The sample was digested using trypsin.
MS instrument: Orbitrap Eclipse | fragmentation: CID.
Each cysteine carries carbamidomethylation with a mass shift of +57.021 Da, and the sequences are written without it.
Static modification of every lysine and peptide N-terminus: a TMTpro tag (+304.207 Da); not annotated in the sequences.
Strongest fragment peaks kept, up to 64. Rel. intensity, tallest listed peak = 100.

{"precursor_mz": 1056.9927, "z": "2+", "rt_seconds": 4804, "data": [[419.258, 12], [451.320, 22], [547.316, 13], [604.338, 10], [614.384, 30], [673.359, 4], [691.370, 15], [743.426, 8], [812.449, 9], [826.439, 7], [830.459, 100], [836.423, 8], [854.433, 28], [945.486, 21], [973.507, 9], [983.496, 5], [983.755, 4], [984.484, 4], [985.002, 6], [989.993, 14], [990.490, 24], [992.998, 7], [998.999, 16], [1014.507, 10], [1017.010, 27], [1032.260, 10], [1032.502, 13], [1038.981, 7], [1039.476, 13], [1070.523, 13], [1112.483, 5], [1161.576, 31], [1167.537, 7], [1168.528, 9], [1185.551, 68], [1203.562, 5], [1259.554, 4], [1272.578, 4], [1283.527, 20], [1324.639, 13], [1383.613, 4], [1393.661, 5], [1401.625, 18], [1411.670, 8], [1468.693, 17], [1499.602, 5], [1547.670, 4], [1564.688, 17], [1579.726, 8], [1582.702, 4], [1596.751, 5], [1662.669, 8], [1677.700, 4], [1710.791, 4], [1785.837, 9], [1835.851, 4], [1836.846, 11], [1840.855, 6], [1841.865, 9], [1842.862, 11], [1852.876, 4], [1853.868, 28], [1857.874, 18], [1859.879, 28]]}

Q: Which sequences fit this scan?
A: NQGSYFS[Phospho]DSEYK 99%

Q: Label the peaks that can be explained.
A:
b1 419.258
y1 451.320
b2 547.316
b3 604.338
y2 614.384
b4-H2O 673.359
b4 691.370
y3 743.426
y4-H2O 812.449
a5 826.439
y4 830.459
b5-H2O 836.423
b5 854.433
y5 945.486
b6-H2O 983.496
b6-NH3 984.484
y6-H3PO4 1014.507
b7-H3PO4 1070.523
y6 1112.483
y7-H3PO4 1161.576
b8-H3PO4 1185.551
y7 1259.554
b9-H3PO4 1272.578
b8 1283.527
y8-H3PO4 1324.639
b10-H3PO4 1401.625
y9-H3PO4 1411.670
y10-H3PO4 1468.693
b10 1499.602
b11-H3PO4 1564.688
y11-H3PO4 1596.751
b11 1662.669
y11-NH3 1677.700

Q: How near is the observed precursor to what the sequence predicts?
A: Compared with the calculated m/z (1056.9922), the error amounts to +0.5 ppm.